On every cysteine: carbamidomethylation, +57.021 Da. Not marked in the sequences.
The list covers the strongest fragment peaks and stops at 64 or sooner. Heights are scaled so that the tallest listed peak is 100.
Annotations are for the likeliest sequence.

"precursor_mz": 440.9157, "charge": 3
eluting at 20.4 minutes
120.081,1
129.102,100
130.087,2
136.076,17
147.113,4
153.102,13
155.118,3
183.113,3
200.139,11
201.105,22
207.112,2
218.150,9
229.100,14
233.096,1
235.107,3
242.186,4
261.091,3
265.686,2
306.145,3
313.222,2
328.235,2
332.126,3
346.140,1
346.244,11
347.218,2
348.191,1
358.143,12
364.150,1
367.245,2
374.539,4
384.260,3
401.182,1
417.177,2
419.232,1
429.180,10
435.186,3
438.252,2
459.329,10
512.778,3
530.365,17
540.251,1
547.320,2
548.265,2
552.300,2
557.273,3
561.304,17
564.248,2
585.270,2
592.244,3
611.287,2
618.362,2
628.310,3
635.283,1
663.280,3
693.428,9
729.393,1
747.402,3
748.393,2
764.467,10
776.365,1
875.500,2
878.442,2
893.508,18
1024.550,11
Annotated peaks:
- y1 +K, 147.113
- y2 +A, 218.150
- y3 +K, 346.244
- y4 +L, 459.329
- y5 +A, 530.365
- y5(2+), 265.686
- y6 +Y, 693.428
- y6(2+), 347.218
- y7 +A, 764.467
- y8 +E, 893.508
- y9 +M, 1024.550
- y9(2+), 512.778
- y10(2+) +P, 561.304
- y10(3+), 374.539
- b2 +AK, 200.139
- b5 +PME, 557.273
- b6 +A, 628.310
- b10(2+), 552.300
- y1-H2O, 129.102
- y1-NH3, 130.087
- y3-H2O, 328.235
- y8-H2O, 875.500
- y8-H2O(2+), 438.252
- b2-NH3, 183.113
- b5-NH3, 540.251
- b6-NH3, 611.287
- b6-NH3(2+), 306.145
- internal PM-CO, 201.105
- internal AY-CO, 207.112
- internal PM, 229.100
- internal ME-CO, 233.096
- internal AY, 235.107
- internal LK, 242.186
- internal ME, 261.091
- internal ALK, 313.222
- internal MEA, 332.126
- internal EAY-H2O, 346.140
- internal YAL, 348.191
- internal PME, 358.143
- internal EAY, 364.150
- internal ALKA, 384.260
- internal PMEA, 429.180
- internal EAYA, 435.186
- internal PMEAY, 592.244
- internal PMEAYA, 663.280
- imm Y, 136.076
ID: AKPMEAYALKAK
Match confidence: 99%
PTMs: none
Formula: C60H101N15O16S
Calculated mass: 1319.7271 Da
Mass error: -1.4 ppm
Share of listed intensity explained: 90%
Neutral mass: 1319.725 Da
Order not fixed by the main ion series: A1-K2

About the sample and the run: Sample conditions: run type: standard. Fragmentation = HCD. The peptides are synthetic standards.